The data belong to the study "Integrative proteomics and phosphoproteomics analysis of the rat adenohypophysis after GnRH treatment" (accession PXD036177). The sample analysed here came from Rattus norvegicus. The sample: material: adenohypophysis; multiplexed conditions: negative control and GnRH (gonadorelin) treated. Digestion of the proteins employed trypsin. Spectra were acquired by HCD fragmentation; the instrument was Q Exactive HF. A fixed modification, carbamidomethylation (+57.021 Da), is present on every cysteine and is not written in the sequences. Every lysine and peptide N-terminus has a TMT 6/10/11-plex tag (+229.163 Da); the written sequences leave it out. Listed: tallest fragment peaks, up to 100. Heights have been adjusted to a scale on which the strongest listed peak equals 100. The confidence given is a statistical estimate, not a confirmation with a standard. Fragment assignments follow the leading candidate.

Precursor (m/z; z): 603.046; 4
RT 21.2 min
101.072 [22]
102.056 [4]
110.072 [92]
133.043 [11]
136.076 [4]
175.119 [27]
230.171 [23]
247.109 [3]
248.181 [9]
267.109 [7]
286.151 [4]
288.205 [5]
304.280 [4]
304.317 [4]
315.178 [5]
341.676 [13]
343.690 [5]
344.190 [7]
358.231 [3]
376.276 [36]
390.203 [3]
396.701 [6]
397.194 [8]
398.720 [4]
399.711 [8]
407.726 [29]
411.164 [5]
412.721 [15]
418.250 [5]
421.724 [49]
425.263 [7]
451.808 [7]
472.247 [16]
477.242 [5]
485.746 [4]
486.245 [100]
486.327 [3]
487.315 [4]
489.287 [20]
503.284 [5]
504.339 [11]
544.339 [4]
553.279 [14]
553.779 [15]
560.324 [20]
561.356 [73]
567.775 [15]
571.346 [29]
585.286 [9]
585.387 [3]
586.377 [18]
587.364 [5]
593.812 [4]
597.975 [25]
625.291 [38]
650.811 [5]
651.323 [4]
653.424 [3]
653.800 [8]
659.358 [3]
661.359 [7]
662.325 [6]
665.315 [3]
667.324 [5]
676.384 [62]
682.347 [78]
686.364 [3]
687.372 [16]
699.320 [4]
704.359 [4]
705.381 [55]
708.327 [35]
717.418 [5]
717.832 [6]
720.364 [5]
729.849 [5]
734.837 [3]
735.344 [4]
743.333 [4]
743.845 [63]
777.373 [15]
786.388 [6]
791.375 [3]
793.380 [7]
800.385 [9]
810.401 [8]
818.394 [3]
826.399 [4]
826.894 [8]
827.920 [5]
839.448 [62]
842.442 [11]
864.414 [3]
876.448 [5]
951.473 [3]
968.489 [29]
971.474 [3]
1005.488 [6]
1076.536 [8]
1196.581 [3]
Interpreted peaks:
y1+	175.119
y2+	288.205
y3+	425.263
y5+	682.347
y5++	341.676
y6+	810.401
y10+	1196.581
y11++	667.324
b2+	418.250
b3+	489.287
b4+	560.324
b5+	720.364
b6+	777.373
b7+	876.448
b8+	1005.488
b9+	1076.536
b11++	650.811
b12++	708.327
b13++	743.845
b14++	800.385
b15++	864.414
y5-NH3+	665.315
y6-NH3+	793.380
y6-NH3++	397.194
b12-H2O++	699.320
b13-H2O++	734.837
b14-H2O++	791.375
AHSD internal	411.164
immonium Q	101.072
immonium E	102.056
immonium H	110.072
immonium C(cam)	133.043
cleaved tag	230.171
b13-H2O++ M+1	735.344
Call: STAACGVEAHSDAIQPCHIR 0.99
Mods: only the fixed ones
Elemental formula: C96[13C]4H162N31[15N]O33S2
Monoisotopic mass: 2408.1528 Da
Backbone bonds with an ion: 17 of 19
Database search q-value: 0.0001
Measured neutral mass: 2408.155 Da
Residues the ladder does not order: S1-T2, P16-C17